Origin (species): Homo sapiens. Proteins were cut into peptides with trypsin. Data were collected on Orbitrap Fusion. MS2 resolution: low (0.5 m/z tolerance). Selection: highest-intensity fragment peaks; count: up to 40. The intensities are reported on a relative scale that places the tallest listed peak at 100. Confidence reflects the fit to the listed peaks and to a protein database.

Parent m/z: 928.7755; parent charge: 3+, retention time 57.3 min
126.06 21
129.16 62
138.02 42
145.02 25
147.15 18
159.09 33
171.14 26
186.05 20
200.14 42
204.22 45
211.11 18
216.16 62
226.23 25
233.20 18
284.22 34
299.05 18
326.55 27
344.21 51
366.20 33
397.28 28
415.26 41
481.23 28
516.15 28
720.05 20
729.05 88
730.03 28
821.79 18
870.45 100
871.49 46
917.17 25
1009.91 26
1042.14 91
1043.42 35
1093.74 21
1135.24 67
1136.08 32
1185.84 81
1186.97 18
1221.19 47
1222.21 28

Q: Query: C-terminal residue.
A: That is lysine (K).

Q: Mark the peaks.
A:
| m/z | ion |
|---|---|
| 147.15 | y1 |
| 204.22 | y3++ |
| 1093.74 | y10 |
| 729.05 | y13++ |
| 821.79 | y14++ |
| 870.45 | y15++ |
| 1042.14 | y18++ |
| 1135.24 | y19++ |
| 1185.84 | y20++ |
| 1221.19 | y21++ |
| 145.02 | b2 |
| 216.16 | b3 |
| 344.21 | b4 |
| 415.26 | b5 |
| 516.15 | b6 |
| 129.16 | y1-H2O |
| 720.05 | y13-H2O++ |
| 397.28 | b5-H2O |
| 159.09 | W immonium |

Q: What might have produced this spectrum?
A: SGAQATWTELPWPHEKVDGALCMEK
P(correct): 0.99

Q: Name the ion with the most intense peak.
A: The identity of the m/z 870.45 peak is y15++: the last 15 residues (PWPHEKVDGALCMEK), charge 2+.